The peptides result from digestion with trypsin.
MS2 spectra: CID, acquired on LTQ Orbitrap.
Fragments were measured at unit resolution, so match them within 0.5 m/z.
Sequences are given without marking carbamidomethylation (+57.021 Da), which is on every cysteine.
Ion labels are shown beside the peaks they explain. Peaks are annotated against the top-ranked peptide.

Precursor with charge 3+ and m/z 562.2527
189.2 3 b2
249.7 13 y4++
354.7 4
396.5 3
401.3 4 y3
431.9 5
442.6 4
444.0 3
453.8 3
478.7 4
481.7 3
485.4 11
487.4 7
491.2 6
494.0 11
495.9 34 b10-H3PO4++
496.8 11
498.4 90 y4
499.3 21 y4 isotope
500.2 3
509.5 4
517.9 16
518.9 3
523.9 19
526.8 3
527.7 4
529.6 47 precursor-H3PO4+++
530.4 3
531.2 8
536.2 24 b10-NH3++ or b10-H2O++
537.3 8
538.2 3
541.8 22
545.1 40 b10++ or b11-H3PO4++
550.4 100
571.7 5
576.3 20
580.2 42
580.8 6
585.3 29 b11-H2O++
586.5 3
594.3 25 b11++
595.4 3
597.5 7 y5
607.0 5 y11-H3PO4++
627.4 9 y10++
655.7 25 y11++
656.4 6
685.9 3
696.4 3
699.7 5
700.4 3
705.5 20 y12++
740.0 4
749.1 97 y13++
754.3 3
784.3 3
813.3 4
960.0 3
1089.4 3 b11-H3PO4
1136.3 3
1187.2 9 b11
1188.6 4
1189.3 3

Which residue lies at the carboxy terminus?
R (arginine).

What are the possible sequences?
TSSVGGHS[+79.9663]S[+79.9663]QVPLLR (confidence 0.98)

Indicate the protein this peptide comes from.
Lipolysis-stimulated lipoprotein receptor (Lsr, Q99KG5), residues 306 to 320.

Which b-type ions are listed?
b2 and b11.

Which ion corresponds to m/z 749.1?
The peak at m/z 749.1 belongs to y13++, i.e. the last 13 residues (SVGGHSSQVPLLR), charge 2+.